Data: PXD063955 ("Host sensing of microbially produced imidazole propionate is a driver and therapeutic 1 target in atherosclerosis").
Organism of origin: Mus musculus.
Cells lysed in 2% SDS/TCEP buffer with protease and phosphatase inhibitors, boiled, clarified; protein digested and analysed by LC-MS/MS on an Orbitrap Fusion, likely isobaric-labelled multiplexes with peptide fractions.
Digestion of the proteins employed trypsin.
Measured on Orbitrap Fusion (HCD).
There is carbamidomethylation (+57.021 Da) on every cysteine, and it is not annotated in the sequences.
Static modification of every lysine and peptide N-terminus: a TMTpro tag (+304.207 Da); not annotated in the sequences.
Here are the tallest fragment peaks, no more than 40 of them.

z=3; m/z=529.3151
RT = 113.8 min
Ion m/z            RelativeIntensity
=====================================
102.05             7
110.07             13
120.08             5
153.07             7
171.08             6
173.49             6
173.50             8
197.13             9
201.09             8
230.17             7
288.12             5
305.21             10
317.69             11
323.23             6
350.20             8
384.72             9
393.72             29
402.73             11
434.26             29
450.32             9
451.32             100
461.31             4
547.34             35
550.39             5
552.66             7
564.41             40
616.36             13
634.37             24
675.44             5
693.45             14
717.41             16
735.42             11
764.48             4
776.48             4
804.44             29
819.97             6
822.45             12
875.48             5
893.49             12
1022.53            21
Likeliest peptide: ELSTSAEIK
Match probability: 99%
Modified residues: only the fixed ones; Calculated mass: 1584.9220 Da; Mass error: +0.9 ppm; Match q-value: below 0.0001; Protein: E3 ubiquitin-protein ligase RAD18 (Rad18, Q9QXK2); Taxon: Mus musculus; Observed mass: 1584.923 Da; Residues whose order the peaks leave open: none
Annotated peaks:
* 102.05 = imm E
* 201.09 = internal AE
* 288.12 = internal SAE
* 305.21 = whole tag
* 434.26 = b1
* 451.32 = y1
* 547.34 = b2
* 564.41 = y2
* 616.36 = b3-H2O
* 634.37 = b3
* 675.44 = y3-H2O
* 693.45 = y3
* 717.41 = b4-H2O
* 735.42 = b4
* 764.48 = y4
* 804.44 = b5-H2O
* 822.45 = b5
* 875.48 = b6-H2O
* 893.49 = b6
* 1022.53 = b7